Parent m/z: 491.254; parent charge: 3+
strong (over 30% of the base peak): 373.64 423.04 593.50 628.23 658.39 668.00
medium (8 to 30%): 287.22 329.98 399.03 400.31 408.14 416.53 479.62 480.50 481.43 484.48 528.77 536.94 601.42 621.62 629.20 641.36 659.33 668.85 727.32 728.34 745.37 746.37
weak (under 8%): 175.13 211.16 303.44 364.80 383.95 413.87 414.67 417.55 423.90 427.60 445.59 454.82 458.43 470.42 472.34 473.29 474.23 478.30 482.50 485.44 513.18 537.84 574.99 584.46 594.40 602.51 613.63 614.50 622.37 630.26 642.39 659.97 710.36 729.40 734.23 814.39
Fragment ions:
y1 +R 175.13
y3 +IK 416.53
y5 +NA 601.42
y6 +G 658.39
y6^2 329.98
y7 +S 745.37
y7^2 373.64
y8^2 +V 423.04
y9^2 +D 480.50
y10^2 +L 536.94
y11^2 +I 593.50
y12^2 +C[Methylthio] 668.00
b2 +HC[Methylthio] 287.22
b3 +I 400.31
b4 +L 513.18
b5 +D 628.23
b6 +V 727.32
b7 +S 814.39
b7^2 408.14
b10^2 +GNA 528.77
b9-H2O^2 484.48
y3 M+1 417.55
y5 M+1 602.51
b5 M+1 629.20
y6 M+1 659.33
y7 M+1 746.37
Ranked matches:
1) HC[Methylthio]ILDVSGNAIKR	99%
Modified residues: methylthio (MMTS) blocking on C2
Chemical formula: C61H106N20O18S2
Matched intensity: 72%
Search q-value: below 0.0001
Protein: Disks large 1 tumor suppressor protein (BEMITA_LOCUS1942, A0A9P0A353)
Residues: 412-424
Species: Bemisia tabaci
Measured neutral mass: 1470.740 Da
Residues whose order the peaks leave open: N9-A10, I11-K12

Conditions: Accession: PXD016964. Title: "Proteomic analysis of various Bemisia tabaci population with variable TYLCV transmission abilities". Sample from Bemisia tabaci. The sample: material: whole adult insects; medium: cotton seedlings. Proteins were proteolysed with trypsin. The instrument was LTQ Orbitrap Velos. The fragment scans are low resolution (about ±0.5 m/z).